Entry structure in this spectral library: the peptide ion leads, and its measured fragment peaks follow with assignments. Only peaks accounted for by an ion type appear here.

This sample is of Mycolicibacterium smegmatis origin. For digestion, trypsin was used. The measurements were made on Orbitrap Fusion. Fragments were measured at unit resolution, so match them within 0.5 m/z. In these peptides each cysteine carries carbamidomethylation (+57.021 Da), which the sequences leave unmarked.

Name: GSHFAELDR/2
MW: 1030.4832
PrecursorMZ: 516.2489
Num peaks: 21
157.11 3 y1-H2O
158.08 6 y1-NH3
175.16 55 y1
264.08 27 b3-H2O
273.09 7 y2-NH3
282.09 35 b3
290.17 4 y2
386.21 6 y3-NH3
401.21 12 a4
403.20 16 y3
429.18 8 b4
444.27 39 y7++
500.19 4 b5
532.26 18 y4
586.31 4 y5-NH3
603.34 77 y5
604.31 9 y5 13C
750.42 100 y6
751.38 21 y6 13C
887.45 6 y7
888.51 2 y7 13C
Confidence: 99%

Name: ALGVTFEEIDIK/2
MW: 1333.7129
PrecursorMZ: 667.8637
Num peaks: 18
129.09 66 y1-H2O
147.04 17 y1
157.12 100 a2
185.11 91 b2
242.09 76 b3
260.19 20 y2
313.16 34 a4
341.07 29 b4
357.21 19 y3-H2O
375.21 22 y3
414.16 17 a5
488.27 16 y4
617.32 21 y5
746.45 23 y6
893.43 19 y7
994.53 41 y8
995.46 26 y8 13C
1150.71 19 y10
Confidence: 99%

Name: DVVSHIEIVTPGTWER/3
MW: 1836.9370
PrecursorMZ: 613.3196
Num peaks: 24
157.06 9 y1-H2O
159.05 25 imm. W
175.10 39 y1
187.14 42 a2
201.09 8 b4++
215.13 23 b2
373.38 67 y6++
490.28 10 y3
520.22 13 b5-H2O
538.29 24 b5
591.25 13 y4
648.28 31 y5
649.33 15 y5 13C
651.33 19 b6
728.34 13 y6-NH3
745.37 100 y6
780.41 52 b7
781.28 20 b7 13C
893.44 53 b8
894.54 16 b8 13C
945.55 8 y8
964.57 6 a9
992.60 14 b9
993.59 6 b9 13C
Confidence: 99%

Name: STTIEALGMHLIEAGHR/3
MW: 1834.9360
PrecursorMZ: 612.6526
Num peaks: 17
158.00 16 y1-NH3
161.08 18 a2
175.06 100 y1
185.14 25 y3++
189.07 16 b2
272.12 33 b3-H2O
440.19 17 y4
467.12 30 y8++
532.60 19 y9++
560.61 21 y10++
569.38 36 y5
617.66 31 y11++
652.89 26 y12++
682.29 34 y6
717.51 39 y13++
795.48 27 y7
932.49 21 y8
Confidence: 99%